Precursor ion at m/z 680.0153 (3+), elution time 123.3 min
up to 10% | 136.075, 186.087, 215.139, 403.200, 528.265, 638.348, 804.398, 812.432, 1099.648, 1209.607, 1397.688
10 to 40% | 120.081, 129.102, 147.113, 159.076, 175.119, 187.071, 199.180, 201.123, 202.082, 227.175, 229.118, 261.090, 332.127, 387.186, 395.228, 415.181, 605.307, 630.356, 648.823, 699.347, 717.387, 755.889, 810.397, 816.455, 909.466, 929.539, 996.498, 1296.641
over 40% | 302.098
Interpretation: DADLILTSGGVSVGDKDFTK - highly likely, 90%; else DADIIITSGGVSVGDKDFTK - less likely, 10%
These differ only by I and L, which have the same mass.
Mods: none
Calculated monoisotopic mass: 2037.0266 Da
Cleavages seen: 13 of 19
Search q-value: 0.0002
What each peak is, taking the likeliest candidate: 120.08 -> Imm-F, 129.10 -> y1-H2O+, 147.11 -> y1+, 159.08 -> a2+, 187.07 -> b2+, 199.18 -> internal LI-CO, 201.12 -> internal DL-CO, 202.08 -> internal SGG, 215.14 -> internal LT, 227.18 -> internal LI, 229.12 -> internal DL, 302.10 -> b3+, 387.19 -> a4+, 395.23 -> y3+, 415.18 -> b4+, 528.27 -> b5+, 605.31 -> y12++, 638.35 -> y5+, 648.82 -> y13++, 699.35 -> y14++, 755.89 -> y15++, 810.40 -> y7+, 812.43 -> y16++, 909.47 -> y8+, 996.50 -> y9+, 1209.61 -> y12+, 1296.64 -> y13+, 1397.69 -> y14+

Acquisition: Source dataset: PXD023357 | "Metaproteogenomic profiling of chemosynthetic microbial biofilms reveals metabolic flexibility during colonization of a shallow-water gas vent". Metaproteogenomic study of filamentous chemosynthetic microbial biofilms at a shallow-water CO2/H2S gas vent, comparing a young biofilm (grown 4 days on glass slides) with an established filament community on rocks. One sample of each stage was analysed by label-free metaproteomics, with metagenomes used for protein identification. Recorded for this sample: organism: microbial mat metagenome (Epsilon- and Gammaproteobacteria); material: filamentous microbial biofilm; setting: shallow-water marine gas vent, about 3 m depth; extract: total protein, Laemmli buffer and urea, in-gel trypsin digest; method: label-free nanoLC-MS/MS, C18, Q Exactive HF, data-dependent acquisition. Digestion of the proteins employed trypsin.